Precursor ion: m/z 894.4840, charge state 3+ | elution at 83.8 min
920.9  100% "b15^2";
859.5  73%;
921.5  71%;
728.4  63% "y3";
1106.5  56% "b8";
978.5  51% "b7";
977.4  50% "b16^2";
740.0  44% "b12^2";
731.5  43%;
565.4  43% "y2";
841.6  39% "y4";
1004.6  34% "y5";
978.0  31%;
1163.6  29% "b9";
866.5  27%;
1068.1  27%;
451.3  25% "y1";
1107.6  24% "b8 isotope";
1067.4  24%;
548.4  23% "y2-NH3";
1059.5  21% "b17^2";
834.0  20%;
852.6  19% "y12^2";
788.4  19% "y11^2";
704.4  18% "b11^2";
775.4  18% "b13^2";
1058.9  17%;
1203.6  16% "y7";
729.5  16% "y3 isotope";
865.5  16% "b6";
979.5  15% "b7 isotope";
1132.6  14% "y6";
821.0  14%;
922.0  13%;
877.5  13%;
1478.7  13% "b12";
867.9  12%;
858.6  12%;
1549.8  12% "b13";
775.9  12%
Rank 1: [+304.2071]-TATTDAIQGPFAAQYLYNK[+304.2071]
Assignment confidence: almost certain, 99%
Runners-up: -
Mods: a TMTpro tag on the N-terminus and a TMTpro tag on K19
Chemical formula: C110[13C]14H191N25[15N]4O36
Theoretical neutral mass: 2680.4358 Da
Mass error: -2.1 ppm
Matched intensity: 66%
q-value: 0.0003
Neutral mass: 2680.430 Da

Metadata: Species sampled: Streptomyces formicae. Recorded for this sample: material: whole-cell biomass; medium: SFM agar; time: 5 days growth. The sample was digested using trypsin. How were the spectra acquired? On Orbitrap Eclipse, using CID. The fragment scans are low resolution (about ±0.5 m/z).